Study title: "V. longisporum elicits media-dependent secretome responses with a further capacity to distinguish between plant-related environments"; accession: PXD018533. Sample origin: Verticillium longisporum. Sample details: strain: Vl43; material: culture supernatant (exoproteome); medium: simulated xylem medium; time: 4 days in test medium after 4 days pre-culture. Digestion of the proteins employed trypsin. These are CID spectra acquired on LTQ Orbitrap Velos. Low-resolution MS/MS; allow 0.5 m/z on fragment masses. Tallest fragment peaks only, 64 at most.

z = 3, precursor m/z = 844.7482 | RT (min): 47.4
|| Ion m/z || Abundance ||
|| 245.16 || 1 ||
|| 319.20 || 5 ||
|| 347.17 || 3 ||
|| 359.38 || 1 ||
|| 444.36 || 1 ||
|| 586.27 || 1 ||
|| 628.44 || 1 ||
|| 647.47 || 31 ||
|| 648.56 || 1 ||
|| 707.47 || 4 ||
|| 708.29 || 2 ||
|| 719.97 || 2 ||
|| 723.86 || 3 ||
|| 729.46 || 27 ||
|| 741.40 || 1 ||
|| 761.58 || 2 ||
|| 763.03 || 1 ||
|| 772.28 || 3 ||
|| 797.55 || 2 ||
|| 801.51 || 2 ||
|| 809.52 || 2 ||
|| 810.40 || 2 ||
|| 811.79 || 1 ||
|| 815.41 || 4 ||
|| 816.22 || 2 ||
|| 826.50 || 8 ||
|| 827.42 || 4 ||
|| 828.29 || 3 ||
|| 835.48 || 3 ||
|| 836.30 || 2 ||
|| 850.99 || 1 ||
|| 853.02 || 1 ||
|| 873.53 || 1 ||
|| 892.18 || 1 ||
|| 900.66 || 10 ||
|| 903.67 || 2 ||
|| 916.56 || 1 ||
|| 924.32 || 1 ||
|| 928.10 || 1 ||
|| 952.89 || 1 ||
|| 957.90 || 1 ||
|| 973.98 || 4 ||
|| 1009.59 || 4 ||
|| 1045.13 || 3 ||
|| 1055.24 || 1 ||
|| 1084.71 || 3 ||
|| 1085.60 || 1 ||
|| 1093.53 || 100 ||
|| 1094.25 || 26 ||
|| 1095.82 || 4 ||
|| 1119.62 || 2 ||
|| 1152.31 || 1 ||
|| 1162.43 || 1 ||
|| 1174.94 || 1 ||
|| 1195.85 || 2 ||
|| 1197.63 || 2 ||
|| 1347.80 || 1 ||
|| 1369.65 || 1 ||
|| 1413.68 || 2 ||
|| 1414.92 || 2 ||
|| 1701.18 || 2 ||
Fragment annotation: [(810.40, "y7"), (707.47, "y13 2+"), (900.66, "y17 2+"), (973.98, "y18 2+ +F"), (1009.59, "y19 2+ +A"), (1045.13, "y20 2+ +A"), (1093.53, "y21 2+ +P"), (729.46, "y21 3+"), (1195.85, "y23 2+ +GF"), (347.17, "b4"), (1119.62, "b12"), (761.58, "b16 2+"), (1084.71, "y21-H2O 2+"), (319.20, "a4")]
Peptide call: AAGFPAAFVASEPFASSNPNIHSSR
Conf.: 99%
Molecular formula: C113H166N32O35
Error: +1.4 ppm
Cleavages seen: 9 of 24
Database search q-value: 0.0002